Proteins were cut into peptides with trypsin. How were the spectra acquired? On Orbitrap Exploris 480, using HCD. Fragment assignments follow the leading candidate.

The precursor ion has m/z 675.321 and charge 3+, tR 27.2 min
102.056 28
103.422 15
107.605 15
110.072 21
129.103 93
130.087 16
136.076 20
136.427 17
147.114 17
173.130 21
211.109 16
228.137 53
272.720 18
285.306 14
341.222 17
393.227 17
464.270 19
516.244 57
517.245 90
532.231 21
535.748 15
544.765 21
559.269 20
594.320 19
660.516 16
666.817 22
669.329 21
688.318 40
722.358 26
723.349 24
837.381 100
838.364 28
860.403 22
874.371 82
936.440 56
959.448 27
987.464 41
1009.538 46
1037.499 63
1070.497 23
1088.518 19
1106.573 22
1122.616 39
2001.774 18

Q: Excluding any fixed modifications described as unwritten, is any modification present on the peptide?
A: Negative.

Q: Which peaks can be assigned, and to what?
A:
393.227 y3
464.270 y4
722.358 y6
837.381 y7
936.440 y8
1037.499 y9
559.269 b5
688.318 b6
874.371 b8
987.464 b9
1088.518 b10
544.765 b10++
1070.497 b10-H2O
535.748 b10-H2O++
669.329 p-H2O+++
102.056 imm(E)

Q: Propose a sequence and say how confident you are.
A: REMAAEEGLTVDEEAFAR
Chance of being right: 0.99

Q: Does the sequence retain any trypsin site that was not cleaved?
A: Number missed: 1, directly after R1.

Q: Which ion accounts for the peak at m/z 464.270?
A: Assignment for m/z 464.270: y4, i.e. the last 4 residues (AFAR), charge 1+.